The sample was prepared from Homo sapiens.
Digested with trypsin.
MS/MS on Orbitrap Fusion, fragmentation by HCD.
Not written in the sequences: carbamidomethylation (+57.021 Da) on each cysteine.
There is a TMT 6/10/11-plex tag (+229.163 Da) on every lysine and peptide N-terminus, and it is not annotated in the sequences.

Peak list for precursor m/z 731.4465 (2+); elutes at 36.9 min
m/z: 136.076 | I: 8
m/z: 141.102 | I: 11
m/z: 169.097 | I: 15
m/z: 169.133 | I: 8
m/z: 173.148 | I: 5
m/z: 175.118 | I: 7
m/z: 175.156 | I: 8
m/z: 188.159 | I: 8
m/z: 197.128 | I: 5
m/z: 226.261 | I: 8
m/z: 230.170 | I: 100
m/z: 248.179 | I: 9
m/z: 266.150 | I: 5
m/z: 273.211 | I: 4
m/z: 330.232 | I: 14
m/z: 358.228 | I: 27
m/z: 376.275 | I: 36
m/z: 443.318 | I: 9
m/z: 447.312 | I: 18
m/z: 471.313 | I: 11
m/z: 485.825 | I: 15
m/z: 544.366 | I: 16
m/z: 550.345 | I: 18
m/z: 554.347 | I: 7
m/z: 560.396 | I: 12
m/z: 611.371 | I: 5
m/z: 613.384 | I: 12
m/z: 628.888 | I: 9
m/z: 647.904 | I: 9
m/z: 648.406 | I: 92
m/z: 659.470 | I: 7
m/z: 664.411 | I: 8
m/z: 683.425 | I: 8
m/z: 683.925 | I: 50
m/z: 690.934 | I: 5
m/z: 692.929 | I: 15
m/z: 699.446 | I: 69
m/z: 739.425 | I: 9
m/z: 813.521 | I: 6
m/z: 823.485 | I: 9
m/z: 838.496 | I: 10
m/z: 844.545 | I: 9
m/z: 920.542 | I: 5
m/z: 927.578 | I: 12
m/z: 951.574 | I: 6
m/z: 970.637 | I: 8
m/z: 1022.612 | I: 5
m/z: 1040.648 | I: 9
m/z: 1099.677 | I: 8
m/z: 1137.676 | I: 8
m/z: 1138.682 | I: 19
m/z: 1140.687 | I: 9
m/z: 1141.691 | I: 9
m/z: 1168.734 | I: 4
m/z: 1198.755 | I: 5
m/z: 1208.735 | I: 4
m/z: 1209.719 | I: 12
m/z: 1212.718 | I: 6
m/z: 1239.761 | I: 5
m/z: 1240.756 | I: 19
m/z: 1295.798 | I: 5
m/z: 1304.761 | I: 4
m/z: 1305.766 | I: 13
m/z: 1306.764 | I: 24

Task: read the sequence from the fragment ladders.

Precursor record: m/z 731.4465 | charge 2+ | neutral mass 1460.878 Da.

y ions: C-terminus first, starting mass water plus a proton (19.018):
y1 376.275: +357.257 = K(+229.16)
y2 447.312: +71.037 = A
y3 560.396: +113.084 = L/I
y4 659.470: +99.074 = V
y6 844.545: +185.075 = perhaps A + N, or G + Q (order unknown)
The last y ion falls 617.34 short of MH+, which corresponds to a gap of unknown composition

b ions in order from the N-terminus, measured from a proton (1.007):
b1 358.228: +357.221 = Q with the terminal +229.16
b2 471.313: +113.085 = L/I

b 471.313 plus y 844.545 differs from the neutral mass plus two protons by 147.04 = M(+15.99)

These steps get as far as QLM[+15.9949]{185.075}VLAK, leaving the gaps open. Each L may be isoleucine.

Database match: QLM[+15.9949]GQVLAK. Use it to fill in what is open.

185.075 = GQ (calculated 185.080)
Total: 1460.879 Da calculated, 1460.878 Da from the precursor.

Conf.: secure
Peak identities: tag ion at 230.170, y4++ at 330.232, b1 at 358.228, y1 at 376.275, a2 at 443.318, y2 at 447.312, b2 at 471.313, b3-CH4SO at 554.347, y3 at 560.396, b4-CH4SO at 611.371, y4 at 659.470, prec-CH4SO++ at 699.446, b5-CH4SO at 739.425, b6-CH4SO at 838.496, y6 at 844.545, y7-CH4SO at 927.578, b7-CH4SO at 951.574, b8-CH4SO at 1022.612